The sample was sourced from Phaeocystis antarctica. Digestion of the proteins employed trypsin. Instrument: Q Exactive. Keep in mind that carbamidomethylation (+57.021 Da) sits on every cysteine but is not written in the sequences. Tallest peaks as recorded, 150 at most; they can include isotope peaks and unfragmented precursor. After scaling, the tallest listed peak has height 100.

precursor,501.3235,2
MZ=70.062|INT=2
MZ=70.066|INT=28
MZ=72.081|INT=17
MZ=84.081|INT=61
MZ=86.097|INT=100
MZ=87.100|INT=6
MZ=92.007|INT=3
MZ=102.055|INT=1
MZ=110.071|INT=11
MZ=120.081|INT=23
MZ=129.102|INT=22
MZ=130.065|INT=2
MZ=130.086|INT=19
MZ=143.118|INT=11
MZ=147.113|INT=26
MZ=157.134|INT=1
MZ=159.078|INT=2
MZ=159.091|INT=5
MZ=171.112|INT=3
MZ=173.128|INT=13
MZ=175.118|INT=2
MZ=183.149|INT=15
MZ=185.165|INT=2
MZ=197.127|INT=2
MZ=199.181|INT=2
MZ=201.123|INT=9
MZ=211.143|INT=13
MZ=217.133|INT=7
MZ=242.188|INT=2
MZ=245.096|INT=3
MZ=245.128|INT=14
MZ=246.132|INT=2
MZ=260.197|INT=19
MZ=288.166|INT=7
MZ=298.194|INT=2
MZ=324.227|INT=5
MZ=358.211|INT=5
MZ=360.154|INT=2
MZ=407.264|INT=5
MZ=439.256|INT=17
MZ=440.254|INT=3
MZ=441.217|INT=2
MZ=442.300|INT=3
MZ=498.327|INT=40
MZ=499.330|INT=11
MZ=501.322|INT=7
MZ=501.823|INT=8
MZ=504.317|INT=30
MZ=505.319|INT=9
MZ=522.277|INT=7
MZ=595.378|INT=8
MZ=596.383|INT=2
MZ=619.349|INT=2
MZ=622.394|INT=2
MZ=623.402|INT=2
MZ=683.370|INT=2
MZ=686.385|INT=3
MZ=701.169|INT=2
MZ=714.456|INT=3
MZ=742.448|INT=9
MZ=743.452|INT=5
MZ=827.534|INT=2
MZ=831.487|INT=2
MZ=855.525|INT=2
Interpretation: K(me3)VLDPFLK
Conf.: moderate
Alternatives: none in contention
Observed mass: 1000.632 Da
Assignments:
imm L/I: 86.097
imm K-NH3: 84.081
b(4): 498.327
y(4): 504.317
imm P: 70.066
y(1): 147.113
imm F: 120.081
y(1)-H2O: 129.102
y(2): 260.197
y(1)-NH3: 130.086
imm V: 72.081
int. PF: 245.128
b(4)+i: 499.330
b(6): 742.448
y(4)+i: 505.319
p(2+)+i: 501.823
b(5): 595.378
p(2+): 501.322
int. PF-CO: 217.133
imm L/I+i: 87.100
int. PFL: 358.211
y(3): 407.264
b(6)+i: 743.452
a(6): 714.456
a(7): 827.534
int. DPF: 360.154
int. PF+i: 246.132
b(5)(2+): 298.194
b(5)+i: 596.383
b(7): 855.525
y(5): 619.349